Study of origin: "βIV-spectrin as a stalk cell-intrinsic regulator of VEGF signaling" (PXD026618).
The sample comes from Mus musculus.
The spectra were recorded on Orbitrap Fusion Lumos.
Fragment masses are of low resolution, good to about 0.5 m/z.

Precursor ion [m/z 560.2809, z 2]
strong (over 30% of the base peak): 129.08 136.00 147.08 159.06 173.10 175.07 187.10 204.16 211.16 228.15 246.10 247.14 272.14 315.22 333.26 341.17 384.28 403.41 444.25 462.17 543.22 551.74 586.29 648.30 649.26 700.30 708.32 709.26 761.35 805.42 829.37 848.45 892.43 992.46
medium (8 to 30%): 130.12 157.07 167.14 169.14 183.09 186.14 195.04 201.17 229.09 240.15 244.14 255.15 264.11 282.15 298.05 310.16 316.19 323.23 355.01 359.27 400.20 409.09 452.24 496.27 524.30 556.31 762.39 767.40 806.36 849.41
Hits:
1) GDVSISVEEGK | fairly high, 90%
2) QVSPVAS(+79.97)VPR | very low, 5%
Formula: C46H78N12O20
Monoisotopic mass: 1118.5455 Da
Share of listed intensity explained: 34%
Cleavages seen: 8 of 10
Interpreted peaks, assuming the first: y1-H2O 129.08, y1 147.08, b2 173.10, y2-H2O 186.14, y2 204.16, a3 244.14, b3-NH3 255.15, b3 272.14, y3 333.26, b4-H2O 341.17, b4 359.27, y4 462.17, y6 648.30, y6 M+1 649.26, y7 761.35, y7 M+1 762.39, y8 848.45, y8 M+1 849.41